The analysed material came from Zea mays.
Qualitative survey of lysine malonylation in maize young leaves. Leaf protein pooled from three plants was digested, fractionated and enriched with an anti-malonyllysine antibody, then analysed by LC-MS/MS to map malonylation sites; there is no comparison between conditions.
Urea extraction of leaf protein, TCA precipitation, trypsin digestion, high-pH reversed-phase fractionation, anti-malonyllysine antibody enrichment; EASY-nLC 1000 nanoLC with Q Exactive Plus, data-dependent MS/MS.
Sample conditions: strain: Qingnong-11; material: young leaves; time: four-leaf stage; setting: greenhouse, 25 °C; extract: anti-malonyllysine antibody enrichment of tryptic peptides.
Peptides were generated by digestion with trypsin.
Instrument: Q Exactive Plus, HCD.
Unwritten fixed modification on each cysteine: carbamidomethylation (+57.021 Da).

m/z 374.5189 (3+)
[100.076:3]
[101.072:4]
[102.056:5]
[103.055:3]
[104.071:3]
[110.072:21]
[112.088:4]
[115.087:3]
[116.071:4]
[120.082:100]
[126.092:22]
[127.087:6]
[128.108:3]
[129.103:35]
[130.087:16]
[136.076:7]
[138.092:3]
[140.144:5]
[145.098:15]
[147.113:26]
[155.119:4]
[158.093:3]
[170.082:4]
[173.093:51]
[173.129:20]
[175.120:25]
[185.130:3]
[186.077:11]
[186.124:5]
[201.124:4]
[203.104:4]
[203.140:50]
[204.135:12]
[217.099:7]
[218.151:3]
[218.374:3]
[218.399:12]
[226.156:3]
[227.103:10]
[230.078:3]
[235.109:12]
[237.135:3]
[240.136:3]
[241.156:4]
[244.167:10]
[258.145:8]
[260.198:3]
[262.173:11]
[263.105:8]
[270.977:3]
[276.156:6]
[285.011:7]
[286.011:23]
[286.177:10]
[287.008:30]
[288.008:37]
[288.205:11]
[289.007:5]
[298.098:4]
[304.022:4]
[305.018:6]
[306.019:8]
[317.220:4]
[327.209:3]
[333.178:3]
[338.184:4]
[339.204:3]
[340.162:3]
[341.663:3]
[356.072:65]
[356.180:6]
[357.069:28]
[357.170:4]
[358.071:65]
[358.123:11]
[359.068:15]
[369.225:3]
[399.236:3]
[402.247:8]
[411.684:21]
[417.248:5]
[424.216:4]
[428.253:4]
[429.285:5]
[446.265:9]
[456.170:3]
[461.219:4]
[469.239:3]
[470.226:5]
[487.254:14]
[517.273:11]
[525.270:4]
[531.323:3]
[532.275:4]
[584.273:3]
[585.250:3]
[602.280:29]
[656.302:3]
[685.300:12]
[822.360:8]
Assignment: VTVHCTGYGK - 90%
Mods: only the fixed ones
Calculated mass: 1120.5335 Da
Precursor error: +1.2 ppm
Taxon: Zea mays
Neutral mass: 1120.535 Da
Fragment matches: immonium H = 110.07; y1-H2O = 129.10; y1-NH3 = 130.09; immonium Y = 136.08; y1 = 147.11; a2 = 173.13; y2-H2O = 186.12; b2 = 201.12; y2 = 204.14; y7++ = 411.68; y4 = 424.22; y8++ = 461.22; y5 = 525.27; y6 = 685.30; y7 = 822.36